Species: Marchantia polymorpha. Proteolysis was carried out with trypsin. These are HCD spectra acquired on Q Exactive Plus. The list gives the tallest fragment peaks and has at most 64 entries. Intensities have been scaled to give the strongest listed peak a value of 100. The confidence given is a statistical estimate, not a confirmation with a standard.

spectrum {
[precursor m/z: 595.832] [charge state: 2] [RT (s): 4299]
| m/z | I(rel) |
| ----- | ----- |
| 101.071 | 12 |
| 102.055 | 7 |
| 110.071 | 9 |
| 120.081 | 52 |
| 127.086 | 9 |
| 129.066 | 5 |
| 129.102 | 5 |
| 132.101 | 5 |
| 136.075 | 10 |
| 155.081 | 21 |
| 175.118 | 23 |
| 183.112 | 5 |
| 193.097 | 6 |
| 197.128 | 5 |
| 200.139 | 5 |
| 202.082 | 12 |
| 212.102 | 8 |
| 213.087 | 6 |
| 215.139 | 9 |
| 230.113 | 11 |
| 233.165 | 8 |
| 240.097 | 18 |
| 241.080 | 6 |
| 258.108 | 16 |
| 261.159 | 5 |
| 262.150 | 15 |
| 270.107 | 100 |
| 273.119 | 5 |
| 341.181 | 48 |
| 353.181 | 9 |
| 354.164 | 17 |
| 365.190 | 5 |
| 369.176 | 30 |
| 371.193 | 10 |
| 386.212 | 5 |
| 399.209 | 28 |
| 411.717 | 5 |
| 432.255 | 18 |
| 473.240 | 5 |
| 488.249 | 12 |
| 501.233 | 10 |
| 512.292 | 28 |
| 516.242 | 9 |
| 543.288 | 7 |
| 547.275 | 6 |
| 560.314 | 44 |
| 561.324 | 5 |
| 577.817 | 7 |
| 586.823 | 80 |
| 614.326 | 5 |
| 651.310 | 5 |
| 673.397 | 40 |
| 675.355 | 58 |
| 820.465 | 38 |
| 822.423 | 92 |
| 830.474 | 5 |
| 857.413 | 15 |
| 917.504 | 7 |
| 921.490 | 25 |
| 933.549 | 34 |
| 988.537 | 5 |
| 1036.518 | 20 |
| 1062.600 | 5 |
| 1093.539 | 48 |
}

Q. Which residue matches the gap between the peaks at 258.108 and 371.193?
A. Measured gap 113.085 versus residue mass 113.084: a match to leucine or isoleucine (L/I).

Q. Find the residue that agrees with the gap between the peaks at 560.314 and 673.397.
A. A difference of 113.083 is observed; it matches leucine or isoleucine (L/I), residue mass 113.084.

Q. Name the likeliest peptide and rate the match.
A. {"QELFIQSGLR": "99%"}

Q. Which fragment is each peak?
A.
  101.071 a1
  102.055 E immonium
  120.081 F immonium
  175.118 y1
  230.113 a2
  240.097 b2-H2O
  241.080 b2-NH3
  258.108 b2
  273.119 internal-QSG
  353.181 b3-H2O
  354.164 b3-NH3
  371.193 b3
  432.255 y4
  501.233 b4-NH3
  543.288 y5-NH3
  560.314 y5
  586.823 precursor-H2O(2+)
  673.397 y6
  820.465 y7
  933.549 y8
  1062.600 y9

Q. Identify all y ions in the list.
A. y1, y4, y5, y6, y7, y8 and y9.

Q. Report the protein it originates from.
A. C3H1-type domain-containing protein (AXG93_3661s1340, A0A176VJI4), residues 411 to 420.